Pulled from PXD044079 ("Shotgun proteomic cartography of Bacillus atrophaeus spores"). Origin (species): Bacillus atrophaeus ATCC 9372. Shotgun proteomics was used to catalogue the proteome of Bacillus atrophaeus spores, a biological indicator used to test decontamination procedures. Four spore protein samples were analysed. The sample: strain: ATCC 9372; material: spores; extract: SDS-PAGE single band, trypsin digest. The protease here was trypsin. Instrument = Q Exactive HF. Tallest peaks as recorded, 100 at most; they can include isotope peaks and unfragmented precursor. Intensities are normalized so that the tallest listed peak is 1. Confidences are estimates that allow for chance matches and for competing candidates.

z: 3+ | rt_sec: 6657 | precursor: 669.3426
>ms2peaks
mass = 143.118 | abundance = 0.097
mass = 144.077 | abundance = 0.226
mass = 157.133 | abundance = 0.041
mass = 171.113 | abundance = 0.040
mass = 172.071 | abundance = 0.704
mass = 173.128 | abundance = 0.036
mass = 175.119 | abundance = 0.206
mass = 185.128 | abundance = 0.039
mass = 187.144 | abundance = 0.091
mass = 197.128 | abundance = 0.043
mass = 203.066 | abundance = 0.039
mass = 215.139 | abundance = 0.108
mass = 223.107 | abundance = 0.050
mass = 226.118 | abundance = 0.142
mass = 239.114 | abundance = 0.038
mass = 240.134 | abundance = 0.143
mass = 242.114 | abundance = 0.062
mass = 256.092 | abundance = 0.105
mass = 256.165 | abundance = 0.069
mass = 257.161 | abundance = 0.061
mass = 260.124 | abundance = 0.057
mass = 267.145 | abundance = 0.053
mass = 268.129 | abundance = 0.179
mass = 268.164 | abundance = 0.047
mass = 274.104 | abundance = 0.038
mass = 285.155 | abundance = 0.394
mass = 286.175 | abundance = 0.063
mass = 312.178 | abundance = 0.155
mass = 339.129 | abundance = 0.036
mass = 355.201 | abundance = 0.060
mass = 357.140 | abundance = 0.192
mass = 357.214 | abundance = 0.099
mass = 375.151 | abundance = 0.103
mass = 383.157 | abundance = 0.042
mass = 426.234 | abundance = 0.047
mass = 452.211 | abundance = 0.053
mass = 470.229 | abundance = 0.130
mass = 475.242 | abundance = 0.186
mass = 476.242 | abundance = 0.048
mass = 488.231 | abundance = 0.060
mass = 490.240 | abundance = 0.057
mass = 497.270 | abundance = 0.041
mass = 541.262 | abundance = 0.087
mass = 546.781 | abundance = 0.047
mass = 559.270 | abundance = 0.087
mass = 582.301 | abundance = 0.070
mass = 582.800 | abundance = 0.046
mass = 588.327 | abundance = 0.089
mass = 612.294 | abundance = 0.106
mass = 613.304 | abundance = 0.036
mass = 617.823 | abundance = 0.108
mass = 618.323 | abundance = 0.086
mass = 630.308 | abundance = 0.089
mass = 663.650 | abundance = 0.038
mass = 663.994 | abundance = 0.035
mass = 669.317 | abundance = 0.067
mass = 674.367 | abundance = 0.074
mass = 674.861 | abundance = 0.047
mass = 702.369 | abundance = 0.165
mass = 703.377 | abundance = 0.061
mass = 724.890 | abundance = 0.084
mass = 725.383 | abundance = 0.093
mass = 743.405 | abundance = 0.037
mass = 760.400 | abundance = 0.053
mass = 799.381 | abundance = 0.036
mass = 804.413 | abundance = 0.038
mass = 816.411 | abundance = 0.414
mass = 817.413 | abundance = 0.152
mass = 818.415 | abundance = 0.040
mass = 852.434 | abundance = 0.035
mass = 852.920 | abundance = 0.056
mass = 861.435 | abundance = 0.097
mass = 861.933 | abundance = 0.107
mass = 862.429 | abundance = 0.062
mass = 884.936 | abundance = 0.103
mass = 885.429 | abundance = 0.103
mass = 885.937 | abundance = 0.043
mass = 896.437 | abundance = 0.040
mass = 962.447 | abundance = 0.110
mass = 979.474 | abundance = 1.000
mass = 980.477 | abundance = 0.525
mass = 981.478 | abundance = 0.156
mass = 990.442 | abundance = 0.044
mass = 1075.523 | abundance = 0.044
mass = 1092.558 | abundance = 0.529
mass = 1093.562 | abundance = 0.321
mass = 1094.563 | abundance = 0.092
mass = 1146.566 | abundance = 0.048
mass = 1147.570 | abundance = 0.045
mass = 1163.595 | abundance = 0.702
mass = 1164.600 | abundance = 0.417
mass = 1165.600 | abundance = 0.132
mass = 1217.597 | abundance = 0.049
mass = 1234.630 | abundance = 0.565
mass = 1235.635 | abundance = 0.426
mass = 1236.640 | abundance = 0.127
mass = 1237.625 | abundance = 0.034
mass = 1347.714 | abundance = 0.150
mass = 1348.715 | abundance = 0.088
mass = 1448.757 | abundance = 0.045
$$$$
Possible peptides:
- NGIDSATLAAIYNNLYHR, probability 0.99
Modified residues: none | Molecular formula: C88H136N26O28 | Precursor error: +2.1 ppm | Share of listed intensity explained: 83% | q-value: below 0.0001 | Source protein: L-lysine N6-monooxygenase MbtG (BATR1942_02540, A0ABM5LUN7) | Location: 264-281 | Species: Bacillus atrophaeus | Order taken from the database: N1-G2, D4-S5
Fragment annotation:
143.118,int GI-CO
144.077,a2+
157.133,int LA-CO
171.113,int GI
172.071,b2+
175.119,y1+
185.128,int LA
187.144,int TL-CO
197.128,int TL-H2O
203.066,int DS
215.139,int TL
242.114,int SAT-H2O
256.092,int DSA-H2O
256.165,int LAA
257.161,a3+
260.124,int SAT
267.145,b3-H2O+
268.129,b3-NH3+
268.164,int ATL-H2O
274.104,int DSA
285.155,b3+
286.175,int ATL
312.178,y2+
357.214,int ATLA
375.151,int DSAT
383.157,b4-NH3+
475.242,y3+
476.242,y3+ isotope
490.240,y7++
546.781,y8++
582.301,y9++
582.800,y9++ isotope
588.327,y4+
617.823,y10++
618.323,y10++ isotope
674.367,y11++
702.369,y5+
703.377,y5+ isotope
724.890,y12++
760.400,y13++
799.381,y6-NH3+
816.411,y6+
817.413,y6+ isotope
818.415,y6+ 2nd isotope
852.434,y15-H2O++
852.920,y15-NH3++
861.435,y15++
861.933,y15++ isotope
862.429,y15++ 2nd isotope
962.447,y7-NH3+
979.474,y7+
980.477,y7+ isotope
981.478,y7+ 2nd isotope
1075.523,y8-NH3+
1092.558,y8+
1093.562,y8+ isotope
1094.563,y8+ 2nd isotope
1146.566,y9-NH3+
1147.570,y9-NH3+ isotope
1163.595,y9+
1164.600,y9+ isotope
1165.600,y9+ 2nd isotope
1217.597,y10-NH3+
1234.630,y10+
1235.635,y10+ isotope
1236.640,y10+ 2nd isotope
1347.714,y11+
1348.715,y11+ isotope
1448.757,y12+